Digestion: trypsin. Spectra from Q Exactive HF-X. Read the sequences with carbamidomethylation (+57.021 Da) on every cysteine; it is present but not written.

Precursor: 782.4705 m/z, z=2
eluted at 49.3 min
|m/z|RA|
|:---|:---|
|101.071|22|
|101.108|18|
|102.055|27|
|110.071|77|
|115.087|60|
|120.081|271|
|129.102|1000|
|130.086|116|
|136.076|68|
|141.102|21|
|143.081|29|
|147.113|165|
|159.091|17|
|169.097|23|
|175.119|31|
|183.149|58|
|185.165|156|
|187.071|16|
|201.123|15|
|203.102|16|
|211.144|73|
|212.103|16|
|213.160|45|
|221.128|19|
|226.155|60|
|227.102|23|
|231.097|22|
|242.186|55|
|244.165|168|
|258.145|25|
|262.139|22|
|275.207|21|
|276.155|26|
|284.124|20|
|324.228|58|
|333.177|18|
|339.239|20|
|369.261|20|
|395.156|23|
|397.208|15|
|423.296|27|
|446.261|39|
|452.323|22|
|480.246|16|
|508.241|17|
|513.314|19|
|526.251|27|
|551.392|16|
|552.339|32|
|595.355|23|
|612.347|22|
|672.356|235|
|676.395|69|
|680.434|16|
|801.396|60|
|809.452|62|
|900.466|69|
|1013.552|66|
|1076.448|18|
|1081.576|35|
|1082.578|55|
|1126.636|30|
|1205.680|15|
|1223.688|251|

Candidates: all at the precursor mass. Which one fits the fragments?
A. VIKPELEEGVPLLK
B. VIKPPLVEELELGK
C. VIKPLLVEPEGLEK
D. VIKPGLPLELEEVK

Best fit: C
The counts of b and y ions that match are 7 for A, 7 for B, 13 for C and 7 for D.

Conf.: 0.99
What each peak is: 101.108 imm(K) | 102.055 imm(E) | 129.102 y1-H2O | 130.086 y1-NH3 | 147.113 y1 | 185.165 a2 | 213.160 b2 | 258.145 y2-H2O | 276.155 y2 | 284.124 int. PEG | 324.228 b3-NH3 | 339.239 int. IKP | 397.208 int. PEGL | 423.296 int. PLLV | 446.261 y4 | 452.323 int. IKPL | 526.251 int. PEGLE | 551.392 b5 | 552.339 int. PLLVE | 612.347 y11(2+) | 672.356 y6 | 676.395 y12(2+) | 801.396 y7 | 900.466 y8 | 1013.552 y9 | 1126.636 y10 | 1205.680 y11-H2O | 1223.688 y11